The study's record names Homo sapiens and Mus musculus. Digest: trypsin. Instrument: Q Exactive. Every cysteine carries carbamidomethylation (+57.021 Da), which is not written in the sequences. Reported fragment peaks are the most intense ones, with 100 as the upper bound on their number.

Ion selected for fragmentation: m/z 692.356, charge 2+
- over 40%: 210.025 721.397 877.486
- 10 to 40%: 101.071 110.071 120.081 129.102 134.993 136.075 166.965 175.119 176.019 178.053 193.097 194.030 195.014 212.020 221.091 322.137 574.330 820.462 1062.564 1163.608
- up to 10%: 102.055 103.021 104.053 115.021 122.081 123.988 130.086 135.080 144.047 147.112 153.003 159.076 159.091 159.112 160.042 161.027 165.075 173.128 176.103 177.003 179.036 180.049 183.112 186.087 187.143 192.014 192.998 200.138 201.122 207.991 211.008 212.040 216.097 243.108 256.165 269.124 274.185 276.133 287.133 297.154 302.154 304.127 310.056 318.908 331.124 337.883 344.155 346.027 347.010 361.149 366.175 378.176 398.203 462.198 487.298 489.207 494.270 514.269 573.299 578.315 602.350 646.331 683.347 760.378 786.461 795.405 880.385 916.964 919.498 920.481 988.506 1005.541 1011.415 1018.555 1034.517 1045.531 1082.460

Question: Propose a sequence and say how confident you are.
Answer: GYTGQGVFSNVVR (confidence 99%)

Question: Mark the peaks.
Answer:
| m/z | ion |
|---|---|
| 101.071 | imm(Q) |
| 120.081 | imm(F) |
| 136.075 | imm(Y) |
| 175.119 | y1 |
| 193.097 | a2 |
| 221.091 | b2 |
| 243.108 | internal GQG |
| 269.124 | internal TGQ-H2O |
| 274.185 | y2 |
| 287.133 | internal TGQ |
| 304.127 | b3-H2O |
| 322.137 | b3 |
| 344.155 | internal TGQG |
| 361.149 | b4-H2O |
| 487.298 | y4 |
| 489.207 | b5-H2O |
| 494.270 | y9-H2O^2+ |
| 573.299 | y11-H2O^2+ |
| 574.330 | y5 |
| 683.347 | p-H2O^2+ |
| 721.397 | y6 |
| 820.462 | y7 |
| 877.486 | y8 |
| 880.385 | b9-NH3 |
| 988.506 | y9-NH3 |
| 1005.541 | y9 |
| 1045.531 | y10-NH3 |
| 1062.564 | y10 |
| 1163.608 | y11 |

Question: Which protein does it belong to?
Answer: Serine/threonine-protein kinase PRP4 homolog (PRP4K, Q13523, Homo sapiens), residues 691 to 703; the same sequence is also encoded elsewhere (other genes: 3).